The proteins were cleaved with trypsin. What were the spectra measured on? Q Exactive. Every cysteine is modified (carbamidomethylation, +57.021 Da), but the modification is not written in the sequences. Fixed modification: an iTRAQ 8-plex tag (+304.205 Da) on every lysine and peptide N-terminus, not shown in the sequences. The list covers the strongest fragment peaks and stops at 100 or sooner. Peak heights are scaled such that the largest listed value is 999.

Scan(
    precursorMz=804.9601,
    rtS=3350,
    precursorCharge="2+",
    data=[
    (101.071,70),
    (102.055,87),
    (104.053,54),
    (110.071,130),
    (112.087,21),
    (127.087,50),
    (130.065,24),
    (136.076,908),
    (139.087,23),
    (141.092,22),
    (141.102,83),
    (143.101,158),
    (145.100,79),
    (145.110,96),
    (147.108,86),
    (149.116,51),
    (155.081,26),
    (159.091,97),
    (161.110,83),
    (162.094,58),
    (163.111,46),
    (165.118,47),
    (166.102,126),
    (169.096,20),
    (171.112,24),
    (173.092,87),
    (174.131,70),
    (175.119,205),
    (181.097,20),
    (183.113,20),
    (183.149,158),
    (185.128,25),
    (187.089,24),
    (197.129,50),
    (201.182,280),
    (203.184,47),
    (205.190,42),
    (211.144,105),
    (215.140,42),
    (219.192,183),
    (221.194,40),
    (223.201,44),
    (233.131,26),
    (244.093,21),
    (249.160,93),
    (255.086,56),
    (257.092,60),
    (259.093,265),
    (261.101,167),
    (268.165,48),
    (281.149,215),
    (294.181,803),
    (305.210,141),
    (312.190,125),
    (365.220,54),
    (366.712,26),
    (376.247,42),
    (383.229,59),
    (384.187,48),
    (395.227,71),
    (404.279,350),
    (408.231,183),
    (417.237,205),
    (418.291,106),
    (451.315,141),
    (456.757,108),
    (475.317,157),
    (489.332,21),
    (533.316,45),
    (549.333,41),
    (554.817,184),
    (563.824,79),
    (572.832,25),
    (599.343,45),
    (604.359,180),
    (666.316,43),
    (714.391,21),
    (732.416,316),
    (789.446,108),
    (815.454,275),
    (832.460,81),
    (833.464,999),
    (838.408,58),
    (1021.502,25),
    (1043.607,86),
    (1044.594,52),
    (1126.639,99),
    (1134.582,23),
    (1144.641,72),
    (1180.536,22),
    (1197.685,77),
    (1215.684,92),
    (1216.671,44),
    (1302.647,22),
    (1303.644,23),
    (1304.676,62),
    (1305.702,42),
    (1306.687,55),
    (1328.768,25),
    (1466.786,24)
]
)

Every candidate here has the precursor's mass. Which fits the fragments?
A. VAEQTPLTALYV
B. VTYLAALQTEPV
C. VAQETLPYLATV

The answer is VAEQTPLTALYV, option A.

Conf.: 99%
Annotated peaks:
ion	m/z
imm. Q	101.07
imm. E	102.06
imm. Y	136.08
y2+	281.15
internal TPL-H2O	294.18
intact tag	305.21
internal TPL	312.19
internal PLTA	383.23
b1+	404.28
b2+	475.32
b3+	604.36
b4+	732.42
b5-H2O+	815.45
b5+	833.46
b7+	1043.61
b8-H2O+	1126.64
b8+	1144.64
b9+	1215.68
b10+	1328.77